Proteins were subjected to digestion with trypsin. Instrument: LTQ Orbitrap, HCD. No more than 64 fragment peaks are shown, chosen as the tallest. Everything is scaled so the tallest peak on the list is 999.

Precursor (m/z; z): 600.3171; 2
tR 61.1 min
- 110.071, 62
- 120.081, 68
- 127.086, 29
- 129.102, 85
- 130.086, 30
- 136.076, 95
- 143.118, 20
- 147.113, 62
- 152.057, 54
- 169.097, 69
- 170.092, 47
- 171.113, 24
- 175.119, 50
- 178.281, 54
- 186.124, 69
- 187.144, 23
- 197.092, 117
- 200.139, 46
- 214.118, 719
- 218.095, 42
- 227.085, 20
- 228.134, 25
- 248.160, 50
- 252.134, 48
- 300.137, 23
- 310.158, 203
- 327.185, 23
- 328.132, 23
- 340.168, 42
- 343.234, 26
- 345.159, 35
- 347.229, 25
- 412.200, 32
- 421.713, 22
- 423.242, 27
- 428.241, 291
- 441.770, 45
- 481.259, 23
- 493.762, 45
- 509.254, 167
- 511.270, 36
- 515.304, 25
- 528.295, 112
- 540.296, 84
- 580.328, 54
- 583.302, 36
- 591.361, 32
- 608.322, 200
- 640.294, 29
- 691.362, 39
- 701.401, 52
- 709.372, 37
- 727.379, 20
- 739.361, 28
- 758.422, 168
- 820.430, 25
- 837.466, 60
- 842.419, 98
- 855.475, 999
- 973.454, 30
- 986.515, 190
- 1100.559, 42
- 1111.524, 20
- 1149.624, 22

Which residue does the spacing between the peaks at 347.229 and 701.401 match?
Spacing 354.172 -> lysine (K) with biotinylation, residue mass 354.173.

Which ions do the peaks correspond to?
{"y(1)-H2O": 129.102, "y(1)-NH3": 130.086, "y(1)": 147.113, "a(2)": 186.124, "b(2)-NH3": 197.092, "b(2)": 214.118, "y(2)": 248.160, "b(3)-NH3": 328.132, "b(3)": 345.159, "y(3)": 347.229, "internal GK[Biotin]": 412.200, "y(6)++": 428.241, "y(7)++": 493.762, "internal PGK[Biotin]": 509.254, "internal GK[Biotin]V": 511.270, "internal PGK[Biotin]V": 608.322, "internal MPGK[Biotin]": 640.294, "y(4)": 701.401, "internal PGK[Biotin]VT": 709.372, "y(5)": 758.422, "y(6)-H2O": 837.466, "y(6)": 855.475, "y(7)": 986.515, "y(8)": 1100.559}

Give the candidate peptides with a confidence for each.
  VNMPGK[Biotin]VTK (highly likely, 90%)

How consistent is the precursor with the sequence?
The calculated value is m/z 600.3174, and the resulting error is -0.5 ppm.

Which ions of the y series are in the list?
y1, y2, y3, y4, y5, y6, y7 and y8.

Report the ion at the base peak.
m/z 855.475 is y(6): the last 6 residues (PGKVTK), charge 1+.